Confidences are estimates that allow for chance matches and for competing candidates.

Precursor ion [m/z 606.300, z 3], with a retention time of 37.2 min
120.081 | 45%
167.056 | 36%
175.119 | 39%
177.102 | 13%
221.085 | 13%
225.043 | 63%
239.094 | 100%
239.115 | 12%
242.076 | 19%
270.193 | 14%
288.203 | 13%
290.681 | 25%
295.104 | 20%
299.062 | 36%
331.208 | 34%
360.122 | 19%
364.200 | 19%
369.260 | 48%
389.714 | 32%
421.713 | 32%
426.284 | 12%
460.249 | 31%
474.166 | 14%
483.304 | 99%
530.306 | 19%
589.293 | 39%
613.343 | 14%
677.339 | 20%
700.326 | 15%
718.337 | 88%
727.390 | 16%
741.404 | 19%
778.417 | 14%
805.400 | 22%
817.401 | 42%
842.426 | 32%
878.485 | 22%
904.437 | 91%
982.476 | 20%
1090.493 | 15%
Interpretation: RLVGGPM[Oxidation]DASVEEEGVR 99%
Mods: oxidation on M7 | Bond coverage: 14 of 16 | Protein match: Cystatin-C (CST3, P01034) | Position in protein: 34-50 | Observed mass: 1815.878 Da
Identified fragments: 483.30 is b5 | 904.44 is y8 | 718.34 is y6 | 369.26 is b3 | 817.40 is y7 | 589.29 is y5 | 175.12 is y1 | 331.21 is y3 | 421.71 is b8++ | 842.43 is b8 | 460.25 is y4 | 290.68 is b6++ | 982.48 is b10-H2O | 364.20 is b7++ | 360.12 is PM[Oxidation]D internal | 727.39 is b7 | 700.33 is y6-H2O | 1090.49 is y10 | 270.19 is b2 | 778.42 is b8-CH4SO | 426.28 is b4

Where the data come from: The sample was prepared from Homo sapiens. Ions fragmented via HCD.